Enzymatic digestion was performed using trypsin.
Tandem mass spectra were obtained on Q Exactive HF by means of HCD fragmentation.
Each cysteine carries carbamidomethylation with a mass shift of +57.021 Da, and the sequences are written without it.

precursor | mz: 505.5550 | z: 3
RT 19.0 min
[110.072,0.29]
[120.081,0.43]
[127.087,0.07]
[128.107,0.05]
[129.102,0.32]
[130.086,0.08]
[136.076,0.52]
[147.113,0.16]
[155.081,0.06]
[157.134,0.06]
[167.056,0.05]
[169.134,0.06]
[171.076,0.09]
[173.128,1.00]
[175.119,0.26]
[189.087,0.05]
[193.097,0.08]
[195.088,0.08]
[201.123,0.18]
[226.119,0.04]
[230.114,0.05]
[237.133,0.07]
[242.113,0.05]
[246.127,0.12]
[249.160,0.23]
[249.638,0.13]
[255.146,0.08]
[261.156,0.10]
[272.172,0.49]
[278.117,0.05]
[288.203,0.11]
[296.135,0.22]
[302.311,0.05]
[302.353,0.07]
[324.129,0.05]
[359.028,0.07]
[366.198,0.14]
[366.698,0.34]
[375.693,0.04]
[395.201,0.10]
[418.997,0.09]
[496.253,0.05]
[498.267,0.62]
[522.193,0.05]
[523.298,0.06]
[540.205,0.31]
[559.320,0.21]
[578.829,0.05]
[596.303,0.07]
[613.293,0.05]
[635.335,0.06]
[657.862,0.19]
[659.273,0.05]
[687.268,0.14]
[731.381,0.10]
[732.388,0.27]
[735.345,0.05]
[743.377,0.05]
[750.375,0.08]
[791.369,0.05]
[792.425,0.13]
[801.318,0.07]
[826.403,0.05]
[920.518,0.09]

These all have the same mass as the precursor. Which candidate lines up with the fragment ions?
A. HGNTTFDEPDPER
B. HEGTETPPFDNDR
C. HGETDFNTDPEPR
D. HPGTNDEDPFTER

C

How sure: 99%
Fragment annotation: 110.07 -> H immonium, 120.08 -> F immonium, 175.12 -> y1, 195.09 -> b2, 249.64 -> y4^2, 255.15 -> y2-NH3, 272.17 -> y2, 296.14 -> a3, 324.13 -> b3, 498.27 -> y4, 522.19 -> b5-H2O, 540.21 -> b5, 613.29 -> y5, 687.27 -> b6, 801.32 -> b7
Likely also present: SISAHVKPVATYNK, 3+, precursor 505.62. Ions: 147.11 -> y1, 201.12 -> b2, 261.16 -> y2, 496.25 -> b5, 596.30 -> y5, 792.43 -> y7, 920.52 -> y8